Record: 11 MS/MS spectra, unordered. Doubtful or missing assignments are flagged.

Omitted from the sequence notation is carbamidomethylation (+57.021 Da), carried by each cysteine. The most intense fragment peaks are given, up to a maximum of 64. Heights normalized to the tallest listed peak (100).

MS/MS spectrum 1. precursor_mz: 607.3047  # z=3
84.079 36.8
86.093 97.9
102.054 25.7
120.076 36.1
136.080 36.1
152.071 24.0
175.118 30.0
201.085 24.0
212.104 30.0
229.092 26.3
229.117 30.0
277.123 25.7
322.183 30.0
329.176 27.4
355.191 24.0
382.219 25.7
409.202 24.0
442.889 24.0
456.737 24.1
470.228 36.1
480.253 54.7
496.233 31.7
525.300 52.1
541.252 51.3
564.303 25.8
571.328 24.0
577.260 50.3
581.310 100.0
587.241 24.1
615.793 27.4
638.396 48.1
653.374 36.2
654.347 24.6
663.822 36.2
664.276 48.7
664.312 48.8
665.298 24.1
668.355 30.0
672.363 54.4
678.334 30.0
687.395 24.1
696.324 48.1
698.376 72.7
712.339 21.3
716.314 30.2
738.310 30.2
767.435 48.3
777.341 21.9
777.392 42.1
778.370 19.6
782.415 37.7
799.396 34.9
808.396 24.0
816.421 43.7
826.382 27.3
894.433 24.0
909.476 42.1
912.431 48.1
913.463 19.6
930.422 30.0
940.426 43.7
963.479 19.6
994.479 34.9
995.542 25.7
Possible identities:
#1 VPGVTAIELDEDTGTFR	very strong
Molecular formula: C79H126N20O29; Error: -4.2 ppm
Ions assigned: {"581.310": "y5", "86.093": "imm. L/I", "480.253": "y4", "525.300": "b6", "767.435": "b8", "638.396": "b7", "696.324": "y6", "175.118": "y1", "322.183": "y2", "102.054": "imm. E", "995.542": "b10"}

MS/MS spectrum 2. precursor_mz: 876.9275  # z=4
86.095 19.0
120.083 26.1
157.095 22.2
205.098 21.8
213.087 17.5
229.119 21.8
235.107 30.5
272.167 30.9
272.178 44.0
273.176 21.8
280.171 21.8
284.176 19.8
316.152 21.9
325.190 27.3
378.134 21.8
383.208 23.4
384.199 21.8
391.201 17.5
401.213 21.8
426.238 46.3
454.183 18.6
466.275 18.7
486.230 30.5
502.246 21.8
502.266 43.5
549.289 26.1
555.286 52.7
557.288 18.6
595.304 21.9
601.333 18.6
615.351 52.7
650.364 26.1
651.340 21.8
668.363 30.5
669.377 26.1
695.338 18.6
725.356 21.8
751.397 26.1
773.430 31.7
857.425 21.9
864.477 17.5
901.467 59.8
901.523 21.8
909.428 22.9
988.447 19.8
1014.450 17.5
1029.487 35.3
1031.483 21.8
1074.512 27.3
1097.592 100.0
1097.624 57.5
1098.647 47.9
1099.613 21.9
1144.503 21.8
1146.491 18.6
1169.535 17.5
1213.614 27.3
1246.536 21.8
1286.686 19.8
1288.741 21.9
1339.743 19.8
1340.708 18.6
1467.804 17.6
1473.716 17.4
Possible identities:
#1 GFSPSVDWETVDFDSAPSIQELPVQSAITEPR	strong
Molecular formula: C156H234N38O54; Error: +2.2 ppm
Ions assigned: {"1097.592": "y10", "901.467": "y8", "615.351": "y5", "426.238": "internal PSIQ", "502.266": "y4", "773.430": "y7", "272.167": "y2", "668.363": "y6-18", "325.190": "internal PVQ", "120.083": "imm. F", "383.208": "y3-18", "316.152": "internal TVD", "378.134": "internal DFD", "205.098": "b2", "401.213": "y3", "1339.743": "y12", "86.095": "imm. L/I", "1467.804": "y13"}

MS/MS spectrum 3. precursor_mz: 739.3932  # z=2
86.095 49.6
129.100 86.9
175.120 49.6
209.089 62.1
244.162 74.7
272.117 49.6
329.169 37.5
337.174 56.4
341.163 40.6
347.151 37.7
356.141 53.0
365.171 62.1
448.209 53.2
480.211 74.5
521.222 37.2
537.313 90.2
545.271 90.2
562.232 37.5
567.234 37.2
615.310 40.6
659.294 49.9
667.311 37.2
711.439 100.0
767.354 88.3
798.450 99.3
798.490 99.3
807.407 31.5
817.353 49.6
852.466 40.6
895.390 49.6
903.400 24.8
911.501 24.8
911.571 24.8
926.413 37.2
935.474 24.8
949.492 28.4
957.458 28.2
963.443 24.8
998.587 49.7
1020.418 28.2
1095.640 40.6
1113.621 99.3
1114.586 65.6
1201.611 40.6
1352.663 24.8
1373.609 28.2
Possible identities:
#1 [-17.0265]-QPGVDSLSPVASLPK	strong
Molecular formula: C66H108N16O22; Error: -7.1 ppm
Ions assigned: {"711.439": "y7", "1113.621": "y11", "767.354": "b8", "129.100": "y1-18", "244.162": "y2", "480.211": "b5", "209.089": "b2", "998.587": "y10", "86.095": "imm. L/I", "567.234": "b6", "911.571": "y9"}

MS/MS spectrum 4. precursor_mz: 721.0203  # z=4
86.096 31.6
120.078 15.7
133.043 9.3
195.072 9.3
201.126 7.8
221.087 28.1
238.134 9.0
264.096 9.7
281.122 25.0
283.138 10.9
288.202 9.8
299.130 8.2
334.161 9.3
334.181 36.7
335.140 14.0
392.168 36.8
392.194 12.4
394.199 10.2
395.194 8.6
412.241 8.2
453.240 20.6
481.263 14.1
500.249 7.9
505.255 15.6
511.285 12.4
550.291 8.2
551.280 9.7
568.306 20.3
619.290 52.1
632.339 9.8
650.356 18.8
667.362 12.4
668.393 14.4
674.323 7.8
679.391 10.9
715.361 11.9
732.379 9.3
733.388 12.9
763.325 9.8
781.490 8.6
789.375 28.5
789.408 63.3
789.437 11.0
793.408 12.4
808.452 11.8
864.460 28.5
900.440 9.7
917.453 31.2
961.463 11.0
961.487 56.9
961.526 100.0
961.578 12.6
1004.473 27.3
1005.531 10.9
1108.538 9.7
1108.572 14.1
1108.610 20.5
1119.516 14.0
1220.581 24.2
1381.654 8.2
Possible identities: not identified

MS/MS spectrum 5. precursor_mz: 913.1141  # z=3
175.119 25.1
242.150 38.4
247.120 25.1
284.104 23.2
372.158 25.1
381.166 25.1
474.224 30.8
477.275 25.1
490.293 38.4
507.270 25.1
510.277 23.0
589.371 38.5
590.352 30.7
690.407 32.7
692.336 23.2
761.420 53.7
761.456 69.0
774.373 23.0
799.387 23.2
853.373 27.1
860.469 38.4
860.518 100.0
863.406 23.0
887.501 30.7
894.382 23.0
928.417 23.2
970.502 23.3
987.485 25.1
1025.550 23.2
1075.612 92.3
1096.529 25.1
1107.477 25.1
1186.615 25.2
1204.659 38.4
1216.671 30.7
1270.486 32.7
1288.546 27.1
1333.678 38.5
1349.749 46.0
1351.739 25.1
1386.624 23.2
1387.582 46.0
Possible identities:
#1 YNYHLDSSGSYVFENTVATVMALR	strong
Molecular formula: C122H181N31O39S; Error: +12.8 ppm
Ions assigned: {"860.518": "y8", "1075.612": "y10", "761.456": "y7", "490.293": "y4", "1204.659": "y11", "690.407": "y6", "175.119": "y1", "1351.739": "y12", "1386.624": "b12"}

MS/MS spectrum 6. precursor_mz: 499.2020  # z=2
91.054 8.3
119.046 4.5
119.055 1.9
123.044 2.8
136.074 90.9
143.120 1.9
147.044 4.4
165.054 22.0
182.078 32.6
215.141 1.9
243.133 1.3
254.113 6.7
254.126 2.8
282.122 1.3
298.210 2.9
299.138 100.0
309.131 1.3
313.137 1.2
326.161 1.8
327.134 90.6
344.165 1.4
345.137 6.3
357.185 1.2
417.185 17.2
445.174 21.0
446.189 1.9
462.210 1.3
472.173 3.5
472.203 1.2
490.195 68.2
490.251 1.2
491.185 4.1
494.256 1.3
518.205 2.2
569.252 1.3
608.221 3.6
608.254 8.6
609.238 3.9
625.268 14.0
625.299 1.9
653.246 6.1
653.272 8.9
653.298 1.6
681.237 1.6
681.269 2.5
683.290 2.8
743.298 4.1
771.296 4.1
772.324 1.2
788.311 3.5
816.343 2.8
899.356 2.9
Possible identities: no peptide assigned

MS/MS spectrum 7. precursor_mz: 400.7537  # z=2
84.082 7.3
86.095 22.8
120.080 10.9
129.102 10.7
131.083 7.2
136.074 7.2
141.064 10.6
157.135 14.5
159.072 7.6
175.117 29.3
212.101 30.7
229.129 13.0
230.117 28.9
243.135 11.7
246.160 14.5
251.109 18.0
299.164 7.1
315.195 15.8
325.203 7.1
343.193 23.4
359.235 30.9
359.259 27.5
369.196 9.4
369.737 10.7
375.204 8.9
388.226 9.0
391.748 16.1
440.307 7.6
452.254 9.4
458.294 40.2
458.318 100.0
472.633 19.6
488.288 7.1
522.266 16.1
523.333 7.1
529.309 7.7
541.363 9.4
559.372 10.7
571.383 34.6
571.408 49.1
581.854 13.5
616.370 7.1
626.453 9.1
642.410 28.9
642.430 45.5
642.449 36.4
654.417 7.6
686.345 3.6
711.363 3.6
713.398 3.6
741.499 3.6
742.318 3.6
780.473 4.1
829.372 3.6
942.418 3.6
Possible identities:
#1 GTALVLAR	strong
Molecular formula: C35H65N11O10; Error: +1.6 ppm
Ions assigned: {"642.430": "y6", "571.383": "y5", "359.235": "y3", "212.101": "b3-18", "175.117": "y1", "230.117": "b3", "343.193": "b4", "86.095": "imm. L/I", "391.748": "precursor-18(2+)", "246.160": "y2", "229.129": "y2-17", "141.064": "b2-18", "159.072": "b2", "131.083": "a2"}

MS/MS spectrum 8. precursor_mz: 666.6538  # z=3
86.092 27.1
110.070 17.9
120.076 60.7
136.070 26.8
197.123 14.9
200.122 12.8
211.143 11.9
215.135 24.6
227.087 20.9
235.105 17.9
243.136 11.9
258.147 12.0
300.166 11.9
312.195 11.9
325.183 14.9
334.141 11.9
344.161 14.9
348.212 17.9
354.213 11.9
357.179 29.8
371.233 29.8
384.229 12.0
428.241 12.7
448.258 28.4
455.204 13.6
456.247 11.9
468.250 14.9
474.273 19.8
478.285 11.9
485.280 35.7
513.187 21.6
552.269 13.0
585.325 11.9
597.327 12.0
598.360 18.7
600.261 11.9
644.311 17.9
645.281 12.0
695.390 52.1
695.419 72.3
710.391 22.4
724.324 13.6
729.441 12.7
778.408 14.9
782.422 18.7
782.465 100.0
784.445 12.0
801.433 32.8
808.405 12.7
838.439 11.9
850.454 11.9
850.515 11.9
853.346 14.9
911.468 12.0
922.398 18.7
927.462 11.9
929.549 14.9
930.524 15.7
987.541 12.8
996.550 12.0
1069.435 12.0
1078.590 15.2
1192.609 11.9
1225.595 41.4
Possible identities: none found

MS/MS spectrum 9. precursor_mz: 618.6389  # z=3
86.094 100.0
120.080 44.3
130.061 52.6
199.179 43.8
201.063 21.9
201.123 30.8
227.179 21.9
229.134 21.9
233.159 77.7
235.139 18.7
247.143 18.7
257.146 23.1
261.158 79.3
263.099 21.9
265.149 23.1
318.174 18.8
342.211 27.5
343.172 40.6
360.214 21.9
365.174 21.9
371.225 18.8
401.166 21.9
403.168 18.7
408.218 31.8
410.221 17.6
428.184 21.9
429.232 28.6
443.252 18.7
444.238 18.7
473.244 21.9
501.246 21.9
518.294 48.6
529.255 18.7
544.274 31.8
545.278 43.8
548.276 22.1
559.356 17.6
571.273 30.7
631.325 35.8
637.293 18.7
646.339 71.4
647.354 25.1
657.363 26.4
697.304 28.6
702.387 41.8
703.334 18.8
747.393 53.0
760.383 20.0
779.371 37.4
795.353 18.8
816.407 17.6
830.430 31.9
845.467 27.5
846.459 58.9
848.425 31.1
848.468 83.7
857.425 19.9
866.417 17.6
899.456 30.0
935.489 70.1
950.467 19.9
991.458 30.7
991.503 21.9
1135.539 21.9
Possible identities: no confident match

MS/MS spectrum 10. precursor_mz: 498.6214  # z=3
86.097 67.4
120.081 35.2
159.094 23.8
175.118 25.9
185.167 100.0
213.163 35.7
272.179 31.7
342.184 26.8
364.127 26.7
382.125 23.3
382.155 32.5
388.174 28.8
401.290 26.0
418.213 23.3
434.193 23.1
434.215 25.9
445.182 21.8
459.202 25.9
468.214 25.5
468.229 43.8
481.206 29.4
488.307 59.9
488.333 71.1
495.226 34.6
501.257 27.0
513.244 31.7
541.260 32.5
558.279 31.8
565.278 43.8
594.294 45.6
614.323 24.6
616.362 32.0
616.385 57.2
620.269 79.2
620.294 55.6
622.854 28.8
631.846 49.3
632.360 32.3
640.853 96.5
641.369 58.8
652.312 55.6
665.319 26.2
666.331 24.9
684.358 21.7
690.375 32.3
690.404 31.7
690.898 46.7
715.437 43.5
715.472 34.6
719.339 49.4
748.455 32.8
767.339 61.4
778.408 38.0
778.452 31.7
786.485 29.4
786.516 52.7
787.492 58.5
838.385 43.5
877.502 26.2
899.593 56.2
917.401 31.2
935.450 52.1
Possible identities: unidentified

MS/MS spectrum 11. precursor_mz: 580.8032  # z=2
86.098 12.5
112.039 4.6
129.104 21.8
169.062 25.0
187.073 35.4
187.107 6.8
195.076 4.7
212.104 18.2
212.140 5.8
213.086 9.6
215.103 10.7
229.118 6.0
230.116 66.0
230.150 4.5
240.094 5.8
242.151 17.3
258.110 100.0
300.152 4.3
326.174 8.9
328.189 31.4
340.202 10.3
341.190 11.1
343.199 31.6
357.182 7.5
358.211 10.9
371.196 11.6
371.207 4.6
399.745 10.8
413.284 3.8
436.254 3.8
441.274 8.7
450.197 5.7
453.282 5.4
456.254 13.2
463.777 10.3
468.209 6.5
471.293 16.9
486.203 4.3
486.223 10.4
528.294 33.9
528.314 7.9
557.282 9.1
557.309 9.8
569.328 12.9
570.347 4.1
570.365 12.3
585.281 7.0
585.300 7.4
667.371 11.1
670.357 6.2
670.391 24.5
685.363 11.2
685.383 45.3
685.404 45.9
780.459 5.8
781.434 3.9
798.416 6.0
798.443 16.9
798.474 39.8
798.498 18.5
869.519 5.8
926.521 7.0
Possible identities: none found

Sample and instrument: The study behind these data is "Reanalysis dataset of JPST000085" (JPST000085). organism=Homo sapiens. Deep single-shot proteome profiling of a human induced pluripotent stem cell line using a two-meter monolithic silica C18 capillary column without prefractionation. There are no experimental groups; runs appear to be repeated analyses of three samples. iPSC (585A1) protein digest analysed without prefractionation on a 2-m monolithic silica C18 capillary column, TripleTOF 5600; searched with ProteinPilot, X!Tandem and Comet against UniProt/Swiss-Prot human, 1% FDR. The peptides come from proteins digested with trypsin. Spectra were acquired on TripleTOF 5600.